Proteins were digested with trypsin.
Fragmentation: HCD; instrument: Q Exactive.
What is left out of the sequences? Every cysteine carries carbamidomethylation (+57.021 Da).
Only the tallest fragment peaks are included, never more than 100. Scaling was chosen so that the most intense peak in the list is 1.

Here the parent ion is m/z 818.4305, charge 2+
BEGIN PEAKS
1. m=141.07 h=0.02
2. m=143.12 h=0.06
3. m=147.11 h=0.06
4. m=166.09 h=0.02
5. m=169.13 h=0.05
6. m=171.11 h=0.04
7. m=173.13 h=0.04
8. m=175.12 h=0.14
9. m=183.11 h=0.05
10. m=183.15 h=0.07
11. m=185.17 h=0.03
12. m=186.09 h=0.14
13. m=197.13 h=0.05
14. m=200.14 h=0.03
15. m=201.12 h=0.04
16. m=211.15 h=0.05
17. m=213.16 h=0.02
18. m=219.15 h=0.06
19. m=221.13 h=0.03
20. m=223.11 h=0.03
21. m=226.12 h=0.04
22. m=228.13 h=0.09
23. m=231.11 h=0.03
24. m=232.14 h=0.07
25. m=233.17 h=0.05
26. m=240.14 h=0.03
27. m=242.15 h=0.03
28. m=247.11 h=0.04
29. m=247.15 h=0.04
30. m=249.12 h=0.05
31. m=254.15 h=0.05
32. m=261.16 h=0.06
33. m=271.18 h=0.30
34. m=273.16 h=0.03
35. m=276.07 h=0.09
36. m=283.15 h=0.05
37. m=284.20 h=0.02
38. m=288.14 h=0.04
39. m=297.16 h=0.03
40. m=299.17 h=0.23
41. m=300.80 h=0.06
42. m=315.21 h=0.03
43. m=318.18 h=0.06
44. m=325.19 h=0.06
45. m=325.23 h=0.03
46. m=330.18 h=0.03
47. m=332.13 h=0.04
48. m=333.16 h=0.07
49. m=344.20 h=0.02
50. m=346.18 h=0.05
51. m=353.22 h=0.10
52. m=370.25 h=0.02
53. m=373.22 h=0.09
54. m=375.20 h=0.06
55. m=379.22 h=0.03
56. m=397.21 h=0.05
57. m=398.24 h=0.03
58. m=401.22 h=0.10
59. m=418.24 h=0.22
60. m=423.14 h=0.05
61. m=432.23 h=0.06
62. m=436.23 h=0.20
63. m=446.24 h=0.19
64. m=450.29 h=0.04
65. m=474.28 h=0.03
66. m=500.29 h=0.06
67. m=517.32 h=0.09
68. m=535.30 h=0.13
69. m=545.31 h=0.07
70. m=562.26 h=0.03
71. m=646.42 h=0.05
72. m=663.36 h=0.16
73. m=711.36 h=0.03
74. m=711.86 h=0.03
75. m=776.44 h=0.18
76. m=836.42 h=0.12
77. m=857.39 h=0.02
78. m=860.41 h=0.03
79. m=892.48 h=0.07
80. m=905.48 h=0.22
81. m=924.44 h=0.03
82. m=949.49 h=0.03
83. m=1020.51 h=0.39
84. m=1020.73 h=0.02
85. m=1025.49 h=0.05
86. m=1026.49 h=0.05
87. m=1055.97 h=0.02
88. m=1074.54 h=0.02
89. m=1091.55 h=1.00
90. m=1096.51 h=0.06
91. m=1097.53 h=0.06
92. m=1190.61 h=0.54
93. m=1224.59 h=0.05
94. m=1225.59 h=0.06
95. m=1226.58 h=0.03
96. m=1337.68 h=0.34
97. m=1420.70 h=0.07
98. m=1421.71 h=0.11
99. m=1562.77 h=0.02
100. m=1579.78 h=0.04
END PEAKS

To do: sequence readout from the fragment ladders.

With a charge of 2+, the precursor at m/z 818.4305 amounts to 1634.846 Da as a neutral molecule.

y series (read from the C-terminus; start 19.018, water plus a proton):
y1 175.12: +156.10 = R
y2 232.14: +57.02 = G
y4 436.23: +204.09 = possibly F + G
y5 535.30: +99.07 = V
y6 663.36: +128.06 = Q
y7 776.44: +113.08 = L/I
y8 905.48: +129.04 = E
y9 1020.51: +115.03 = D
y10 1091.55: +71.04 = A
y11 1190.61: +99.06 = V
y12 1337.68: +147.07 = F
MH+ minus the last y ion: 298.17 = an unassigned stretch

b series, reading in from the N-terminus, initial value a proton (1.007):
b(n) 186.09: +185.08 = possibly A + N, or G + Q
b(n) 299.17: +113.08 = L/I
b(n) 446.24: +147.07 = F
b(n) 545.31: +99.07 = V
b(n) 860.41: +315.10 = an unassigned stretch

Together the steps give [gap 185.08]LFVADELQV[gap 204.09]GR, with each open stretch written as its mass. L is written for L/I.

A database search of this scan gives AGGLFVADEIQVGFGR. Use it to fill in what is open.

AGG accounts for the 185.08 gap (calc. 185.080).
GF accounts for the 204.09 gap (calc. 204.090).
Its calculated mass is 1634.842 Da, and the precursor gives 1634.846.

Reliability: 0.99
Assignments: 143.12 [int(GL-CO)] | 171.11 [int(GL)] | 175.12 [y1] | 186.09 [b3] | 200.14 [int(QV-CO)] | 219.15 [int(FV-CO)] | 228.13 [int(QV)] | 232.14 [y2] | 233.17 [int(LF-CO)] | 247.15 [int(FV)] | 261.16 [int(LF)] | 271.18 [a4] | 299.17 [b4] | 318.18 [int(GLF)] | 375.20 [int(GGLF)] | 398.24 [int(IQVG)] | 418.24 [a5] | 432.23 [int(QVGF)] | 436.23 [y4] | 446.24 [b5] | 535.30 [y5] | 545.31 [b6] | 663.36 [y6] | 776.44 [y7] | 860.41 [b9] | 905.48 [y8] | 1020.51 [y9] | 1091.55 [y10] | 1190.61 [y11] | 1337.68 [y12]